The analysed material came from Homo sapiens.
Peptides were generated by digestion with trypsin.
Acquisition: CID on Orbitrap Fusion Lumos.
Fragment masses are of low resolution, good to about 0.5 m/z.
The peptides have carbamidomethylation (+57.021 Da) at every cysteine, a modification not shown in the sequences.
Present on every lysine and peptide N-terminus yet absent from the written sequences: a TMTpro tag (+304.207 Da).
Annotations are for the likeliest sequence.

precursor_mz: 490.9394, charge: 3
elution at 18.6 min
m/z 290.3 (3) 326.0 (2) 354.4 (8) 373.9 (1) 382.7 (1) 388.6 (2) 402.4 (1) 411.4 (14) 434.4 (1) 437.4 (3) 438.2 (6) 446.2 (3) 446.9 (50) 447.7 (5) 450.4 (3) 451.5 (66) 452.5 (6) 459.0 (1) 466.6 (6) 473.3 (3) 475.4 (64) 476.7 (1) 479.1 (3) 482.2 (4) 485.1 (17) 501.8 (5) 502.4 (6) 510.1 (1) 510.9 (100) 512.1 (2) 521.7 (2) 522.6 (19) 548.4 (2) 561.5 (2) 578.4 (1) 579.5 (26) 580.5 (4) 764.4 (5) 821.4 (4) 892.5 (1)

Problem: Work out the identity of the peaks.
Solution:
451.5,y1 +K
522.6,y2 +A
579.5,y3 +G
290.3,y3++
326.0,y4++ +A
354.4,y5++ +G
764.4,b4
821.4,b5 +G
411.4,b5++
892.5,b6 +A
446.9,b6++
475.4,b7++ +G
510.9,b8++ +A
485.1,precursor-H2O+++
452.5,y1 isotope
580.5,y3 isotope

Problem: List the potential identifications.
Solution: ENSEGAGAK 0.99

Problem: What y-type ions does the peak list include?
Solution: y1, y2, y3, y4 and y5.

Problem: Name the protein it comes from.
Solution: Prefoldin subunit 2 (PFDN2, Q9UHV9), residues 137 to 145.

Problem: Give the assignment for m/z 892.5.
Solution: The ion b6 gives the peak at m/z 892.5; it corresponds to the first 6 residues (ENSEGA), charge 1+.

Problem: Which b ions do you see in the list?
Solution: b4, b5, b6, b7 and b8.